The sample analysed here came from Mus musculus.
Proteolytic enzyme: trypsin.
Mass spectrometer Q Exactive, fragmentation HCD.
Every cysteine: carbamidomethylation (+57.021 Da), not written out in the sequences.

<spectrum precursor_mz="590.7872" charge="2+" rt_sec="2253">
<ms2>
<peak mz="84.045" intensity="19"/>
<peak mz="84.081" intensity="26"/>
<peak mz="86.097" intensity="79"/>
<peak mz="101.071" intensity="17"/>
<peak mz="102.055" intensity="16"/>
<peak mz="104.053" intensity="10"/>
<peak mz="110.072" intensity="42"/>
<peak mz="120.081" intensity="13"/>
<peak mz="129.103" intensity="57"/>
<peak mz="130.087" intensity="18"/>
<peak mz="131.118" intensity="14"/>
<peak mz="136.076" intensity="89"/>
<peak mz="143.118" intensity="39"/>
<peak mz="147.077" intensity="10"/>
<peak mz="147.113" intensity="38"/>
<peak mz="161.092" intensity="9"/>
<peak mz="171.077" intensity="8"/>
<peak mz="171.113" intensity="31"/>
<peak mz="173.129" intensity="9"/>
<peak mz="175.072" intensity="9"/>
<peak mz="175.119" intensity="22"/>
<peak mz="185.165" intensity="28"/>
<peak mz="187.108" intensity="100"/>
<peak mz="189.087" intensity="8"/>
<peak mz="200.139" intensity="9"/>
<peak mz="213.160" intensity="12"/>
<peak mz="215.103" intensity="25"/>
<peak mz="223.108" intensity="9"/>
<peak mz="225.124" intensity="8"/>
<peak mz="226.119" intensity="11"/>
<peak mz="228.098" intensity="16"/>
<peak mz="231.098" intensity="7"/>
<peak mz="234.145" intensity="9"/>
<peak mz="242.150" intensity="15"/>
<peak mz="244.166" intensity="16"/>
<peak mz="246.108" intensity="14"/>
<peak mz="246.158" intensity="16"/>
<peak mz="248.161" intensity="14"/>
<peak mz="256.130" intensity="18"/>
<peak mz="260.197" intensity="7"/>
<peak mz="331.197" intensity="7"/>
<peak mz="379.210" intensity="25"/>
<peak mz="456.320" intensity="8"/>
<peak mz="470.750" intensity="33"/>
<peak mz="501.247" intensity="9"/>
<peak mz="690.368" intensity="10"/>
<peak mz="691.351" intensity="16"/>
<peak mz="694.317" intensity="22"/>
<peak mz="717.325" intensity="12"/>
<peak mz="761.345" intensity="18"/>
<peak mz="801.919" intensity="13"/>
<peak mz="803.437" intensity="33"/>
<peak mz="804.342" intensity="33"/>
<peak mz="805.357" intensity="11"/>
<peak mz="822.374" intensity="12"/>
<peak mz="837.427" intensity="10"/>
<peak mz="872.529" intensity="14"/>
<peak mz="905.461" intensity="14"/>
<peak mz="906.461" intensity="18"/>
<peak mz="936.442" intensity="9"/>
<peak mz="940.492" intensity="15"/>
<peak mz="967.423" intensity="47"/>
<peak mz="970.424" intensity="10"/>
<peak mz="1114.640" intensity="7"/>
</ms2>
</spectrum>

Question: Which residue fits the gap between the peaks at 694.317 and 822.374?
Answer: Taking the difference yields 128.057, in agreement with glutamine (Q), residue mass 128.059.

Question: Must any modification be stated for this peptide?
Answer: No.

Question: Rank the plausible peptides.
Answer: TSGLQGEFDAR - secure

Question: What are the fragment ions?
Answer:
- 84.045: Imm-E-H2O
- 86.097: Imm-L/I
- 101.071: Imm-Q
- 102.055: Imm-E
- 120.081: Imm-F
- 161.092: a2
- 171.077: b2-H2O
- 175.119: y1
- 189.087: b2
- 228.098: b3-H2O
- 246.108: b3
- 246.158: y2
- 694.317: y6
- 822.374: y7

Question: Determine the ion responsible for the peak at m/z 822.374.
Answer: At m/z 822.374: y7, corresponding to the last 7 residues (QGEFDAR), charge 1+.

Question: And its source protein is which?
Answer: Endoplasmic reticulum metallopeptidase 1 (Ermp1, Q3UVK0), residues 94 to 104.